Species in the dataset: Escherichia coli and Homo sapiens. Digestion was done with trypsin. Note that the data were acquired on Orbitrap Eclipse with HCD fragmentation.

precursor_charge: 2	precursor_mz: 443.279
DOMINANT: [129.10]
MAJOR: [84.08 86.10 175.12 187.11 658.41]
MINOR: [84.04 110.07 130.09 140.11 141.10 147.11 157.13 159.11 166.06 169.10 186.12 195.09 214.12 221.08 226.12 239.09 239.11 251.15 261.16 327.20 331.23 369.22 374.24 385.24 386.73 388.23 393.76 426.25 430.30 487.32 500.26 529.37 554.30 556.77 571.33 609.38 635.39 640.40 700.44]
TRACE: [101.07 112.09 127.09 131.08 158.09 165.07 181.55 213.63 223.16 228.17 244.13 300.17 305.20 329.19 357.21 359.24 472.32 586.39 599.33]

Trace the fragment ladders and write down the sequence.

Neutral precursor mass: 884.543 Da, from m/z 443.279 at charge 2+.

Beginning at water plus a proton (19.018), read the y ions from the C-terminus:
y1 147.11: +128.09 = K
y2 261.16: +114.05 = N
y3 374.24: +113.08 = L/I
y4 487.32: +113.08 = L/I
y5 586.39: +99.07 = V
y6 700.44: +114.05 = N
Difference between MH+ and the last y ion: 185.11 = tentatively G + K, order unknown

Take a proton (1.007) as the start and read the b series from the N-terminus:
b2 186.12: +185.11 = tentatively G + K, order unknown
b3 300.17: +114.05 = N

Putting the steps together: <185.11>NVLLNK. This is not a full sequence. Read L as L or I.

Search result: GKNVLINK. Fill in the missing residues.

The gap of 185.11 is GK, calculated 185.116.
The whole peptide comes to 884.544 Da, against 884.543 measured.

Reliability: 99%
Ions assigned: immonium K-17 at 84.08; immonium L/I at 86.10; y1-18 at 129.10; y1-17 at 130.09; y1 at 147.11; b2-17 at 169.10; b2 at 186.12; y2-17 at 244.13; y2 at 261.16; b3 at 300.17; y3-17 at 357.21; y3 at 374.24; y4 at 487.32; y5 at 586.39; y6 at 700.44
Looks chimeric with: RSQAGVSSGAPPGR (3+), giving y1 at 175.12; y3 at 329.19; y4 at 426.25; b5 at 500.26; y6 at 554.30; b6 at 599.33